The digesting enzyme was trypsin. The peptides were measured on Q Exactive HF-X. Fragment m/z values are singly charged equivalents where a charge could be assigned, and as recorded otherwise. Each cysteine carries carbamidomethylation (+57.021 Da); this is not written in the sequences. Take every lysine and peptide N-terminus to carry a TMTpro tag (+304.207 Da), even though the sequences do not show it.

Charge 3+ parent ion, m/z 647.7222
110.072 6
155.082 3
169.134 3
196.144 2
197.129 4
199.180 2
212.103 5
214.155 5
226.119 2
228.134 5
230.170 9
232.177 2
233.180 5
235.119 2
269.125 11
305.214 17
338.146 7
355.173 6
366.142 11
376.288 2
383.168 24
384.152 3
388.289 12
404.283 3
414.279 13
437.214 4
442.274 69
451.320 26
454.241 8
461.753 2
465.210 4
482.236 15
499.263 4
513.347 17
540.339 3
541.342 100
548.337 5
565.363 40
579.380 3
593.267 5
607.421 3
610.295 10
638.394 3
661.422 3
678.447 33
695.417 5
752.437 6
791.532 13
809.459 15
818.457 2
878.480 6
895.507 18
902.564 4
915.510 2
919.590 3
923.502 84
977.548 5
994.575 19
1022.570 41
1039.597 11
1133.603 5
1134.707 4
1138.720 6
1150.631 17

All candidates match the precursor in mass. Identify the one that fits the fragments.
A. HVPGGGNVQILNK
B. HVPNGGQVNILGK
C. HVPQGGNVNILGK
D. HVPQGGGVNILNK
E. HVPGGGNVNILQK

Answer: A (HVPGGGNVQILNK).

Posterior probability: 0.99
Peak assignments:
541.34 b2
923.50 b7
442.27 b1
1022.57 b8
565.36 y2
678.45 y3
451.32 y1
383.17 int(PGGGN)
994.58 a8
895.51 a7
513.35 a2
1150.63 b9
305.21 intact tag
482.24 int(PGGGNV)
809.46 b6
791.53 y4
414.28 a1
269.13 int(PGGG)
110.07 Imm-H
752.44 b5
548.34 y2-NH3
228.13 int(VQ)
212.10 int(PGG)
695.42 b4
1133.60 b9-NH3
197.13 int(VP)
902.56 y5-NH3
155.08 int(PG)
919.59 y5
661.42 y3-NH3
169.13 int(VP-CO)
638.39 b3